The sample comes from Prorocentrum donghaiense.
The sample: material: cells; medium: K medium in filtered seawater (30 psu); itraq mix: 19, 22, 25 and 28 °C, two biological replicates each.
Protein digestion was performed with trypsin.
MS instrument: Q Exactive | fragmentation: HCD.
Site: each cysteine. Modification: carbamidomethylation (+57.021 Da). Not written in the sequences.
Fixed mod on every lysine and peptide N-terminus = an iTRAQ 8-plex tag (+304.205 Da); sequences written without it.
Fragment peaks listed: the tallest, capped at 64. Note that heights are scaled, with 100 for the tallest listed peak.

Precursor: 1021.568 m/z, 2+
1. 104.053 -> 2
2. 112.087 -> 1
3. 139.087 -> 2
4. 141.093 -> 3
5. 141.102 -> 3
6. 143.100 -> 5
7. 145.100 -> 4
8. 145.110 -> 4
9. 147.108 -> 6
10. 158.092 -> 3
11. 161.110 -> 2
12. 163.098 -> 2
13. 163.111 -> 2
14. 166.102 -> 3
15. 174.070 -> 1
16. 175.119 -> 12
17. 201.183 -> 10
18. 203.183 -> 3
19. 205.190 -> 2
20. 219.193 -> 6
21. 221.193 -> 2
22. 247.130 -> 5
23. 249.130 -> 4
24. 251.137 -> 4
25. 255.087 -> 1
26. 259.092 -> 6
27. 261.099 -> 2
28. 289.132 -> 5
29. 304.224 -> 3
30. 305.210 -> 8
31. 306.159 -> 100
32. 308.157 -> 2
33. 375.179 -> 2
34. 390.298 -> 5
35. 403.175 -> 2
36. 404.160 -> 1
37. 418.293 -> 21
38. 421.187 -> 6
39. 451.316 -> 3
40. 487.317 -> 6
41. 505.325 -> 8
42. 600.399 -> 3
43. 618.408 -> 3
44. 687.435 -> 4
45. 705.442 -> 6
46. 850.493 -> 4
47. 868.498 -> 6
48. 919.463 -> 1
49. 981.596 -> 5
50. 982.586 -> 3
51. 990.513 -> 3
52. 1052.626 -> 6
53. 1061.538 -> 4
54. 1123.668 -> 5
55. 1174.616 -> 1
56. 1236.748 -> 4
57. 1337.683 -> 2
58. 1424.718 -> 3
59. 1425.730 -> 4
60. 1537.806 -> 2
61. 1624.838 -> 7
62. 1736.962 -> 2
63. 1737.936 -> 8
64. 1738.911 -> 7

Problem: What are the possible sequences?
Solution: LSLSYIAALAAAATN(deam)MR
Assignment confidence: firm

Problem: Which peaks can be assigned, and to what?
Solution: 104.05: immonium M | 112.09: immonium R-NH3 | 158.09: y1-NH3 | 175.12: y1 | 289.13: y2-NH3 | 305.21: intact tag | 306.16: y2 | 390.30: a1 | 403.18: y3-H2O | 404.16: y3-NH3 | 418.29: b1 | 421.19: y3 | 487.32: b2-H2O | 505.33: b2 | 600.40: b3-H2O | 618.41: b3 | 687.44: b4-H2O | 705.44: b4 | 850.49: b5-H2O | 868.50: b5 | 919.46: y9 | 981.60: b6 | 990.51: y10 | 1052.63: b7 | 1061.54: y11 | 1123.67: b8 | 1174.62: y12 | 1236.75: b9 | 1337.68: y13 | 1424.72: y14 | 1425.73: y14 iso1 | 1537.81: y15 | 1624.84: y16 | 1736.96: b15

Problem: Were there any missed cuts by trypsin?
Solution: No site was missed.

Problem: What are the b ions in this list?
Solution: b1, b2, b3, b4, b5, b6, b7, b8, b9 and b15.

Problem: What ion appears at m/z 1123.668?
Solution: m/z 1123.668 corresponds to b8, i.e. the first 8 residues (LSLSYIAA), charge 1+.